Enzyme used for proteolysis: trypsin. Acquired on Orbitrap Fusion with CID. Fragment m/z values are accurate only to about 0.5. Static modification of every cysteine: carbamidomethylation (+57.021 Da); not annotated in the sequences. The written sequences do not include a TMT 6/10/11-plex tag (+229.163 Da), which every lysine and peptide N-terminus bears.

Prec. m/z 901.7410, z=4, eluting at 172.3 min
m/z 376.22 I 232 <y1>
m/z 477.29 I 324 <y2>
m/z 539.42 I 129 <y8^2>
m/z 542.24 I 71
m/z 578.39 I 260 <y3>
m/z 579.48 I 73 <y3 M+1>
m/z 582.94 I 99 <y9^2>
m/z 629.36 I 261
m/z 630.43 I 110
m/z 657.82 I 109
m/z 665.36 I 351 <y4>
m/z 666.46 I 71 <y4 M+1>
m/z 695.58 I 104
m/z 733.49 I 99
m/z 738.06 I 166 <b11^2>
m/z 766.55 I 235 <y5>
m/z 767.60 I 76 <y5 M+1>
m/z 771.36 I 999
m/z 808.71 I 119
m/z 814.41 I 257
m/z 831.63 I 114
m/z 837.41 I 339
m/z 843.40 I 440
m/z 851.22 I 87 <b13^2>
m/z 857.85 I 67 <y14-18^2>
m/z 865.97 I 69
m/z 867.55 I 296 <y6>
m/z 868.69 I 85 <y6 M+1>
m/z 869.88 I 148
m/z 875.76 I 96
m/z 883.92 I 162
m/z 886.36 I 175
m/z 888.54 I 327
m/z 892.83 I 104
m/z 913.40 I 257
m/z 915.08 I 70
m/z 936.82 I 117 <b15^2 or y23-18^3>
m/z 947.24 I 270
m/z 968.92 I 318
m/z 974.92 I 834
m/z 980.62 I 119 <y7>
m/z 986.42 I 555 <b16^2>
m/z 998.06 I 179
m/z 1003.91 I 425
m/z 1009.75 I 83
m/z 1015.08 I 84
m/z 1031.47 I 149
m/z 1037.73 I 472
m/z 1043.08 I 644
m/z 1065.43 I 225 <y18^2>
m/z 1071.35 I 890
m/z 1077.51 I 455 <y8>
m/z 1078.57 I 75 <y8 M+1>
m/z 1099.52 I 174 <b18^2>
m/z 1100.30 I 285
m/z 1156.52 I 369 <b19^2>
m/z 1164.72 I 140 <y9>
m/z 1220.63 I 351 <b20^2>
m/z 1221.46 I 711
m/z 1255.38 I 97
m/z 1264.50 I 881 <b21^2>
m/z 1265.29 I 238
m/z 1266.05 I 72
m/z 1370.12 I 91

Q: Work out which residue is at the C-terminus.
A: K (lysine).

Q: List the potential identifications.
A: GSAVYAIFLHWPENGVLNLESPITTSTTK
Confidence: 99%
Lower-ranked matches: none